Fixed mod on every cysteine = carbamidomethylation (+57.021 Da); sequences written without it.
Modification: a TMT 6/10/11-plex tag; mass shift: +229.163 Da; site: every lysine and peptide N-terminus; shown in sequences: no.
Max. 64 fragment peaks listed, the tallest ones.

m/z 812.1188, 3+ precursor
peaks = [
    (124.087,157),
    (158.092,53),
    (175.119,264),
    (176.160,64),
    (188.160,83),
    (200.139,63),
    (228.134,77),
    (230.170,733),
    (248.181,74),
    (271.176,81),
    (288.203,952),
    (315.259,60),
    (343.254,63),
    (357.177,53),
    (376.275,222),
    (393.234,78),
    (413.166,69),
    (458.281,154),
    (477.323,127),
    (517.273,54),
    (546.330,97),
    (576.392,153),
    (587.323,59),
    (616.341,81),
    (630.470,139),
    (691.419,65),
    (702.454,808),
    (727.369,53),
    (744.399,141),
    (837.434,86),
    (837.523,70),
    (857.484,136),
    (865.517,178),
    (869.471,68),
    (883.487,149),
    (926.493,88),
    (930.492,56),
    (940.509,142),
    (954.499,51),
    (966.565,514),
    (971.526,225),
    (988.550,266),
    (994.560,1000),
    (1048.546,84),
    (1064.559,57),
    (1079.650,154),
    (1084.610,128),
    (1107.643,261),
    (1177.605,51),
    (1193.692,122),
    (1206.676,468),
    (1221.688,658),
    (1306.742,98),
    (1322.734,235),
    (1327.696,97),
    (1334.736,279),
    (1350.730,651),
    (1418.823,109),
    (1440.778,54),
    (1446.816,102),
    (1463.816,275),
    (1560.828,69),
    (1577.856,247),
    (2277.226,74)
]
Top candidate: KDYEINELNIQVNDLR
Assignment confidence: high, 99%
Mods: only the fixed ones | Monoisotopic mass: 2433.3269 Da | Precursor error: +3.1 ppm | Share of listed intensity explained: 69% | Bonds covered: 13 of 15 | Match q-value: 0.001 | Residues the ladder does not order: K1-D2, N13-D14
Identified fragments: 175.119 = y1, 288.203 = y2, 517.273 = y4, 616.341 = y5, 744.399 = y6, 857.484 = y7, 971.526 = y8, 1084.610 = y9, 1327.696 = y11, 1440.778 = y12, 702.454 = b2, 865.517 = b3, 994.560 = b4, 1107.643 = b5, 1221.688 = b6, 1350.730 = b7, 1463.816 = b8, 1577.856 = b9, 158.092 = y1-NH3, 271.176 = y2-NH3, 727.369 = y6-NH3, 954.499 = y8-NH3, 1560.828 = b9-NH3, 837.523 = a3, 966.565 = a4, 1079.650 = a5, 1193.692 = a6, 1322.734 = a7, 200.139 = internal IN-CO, 228.134 = internal IN, 357.177 = internal EIN, 230.170 = whole tag

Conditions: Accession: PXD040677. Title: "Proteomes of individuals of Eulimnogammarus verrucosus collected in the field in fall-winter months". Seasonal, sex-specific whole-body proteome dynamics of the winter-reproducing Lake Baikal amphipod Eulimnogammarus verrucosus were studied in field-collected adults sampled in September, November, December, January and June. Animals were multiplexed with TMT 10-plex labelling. Sample conditions: organism: Eulimnogammarus verrucosus; material: whole body; setting: lake littoral, field collected. The enzyme used for digestion was trypsin. The instrument used was Q Exactive HF. Note that fragments of known charge are reported as if singly charged.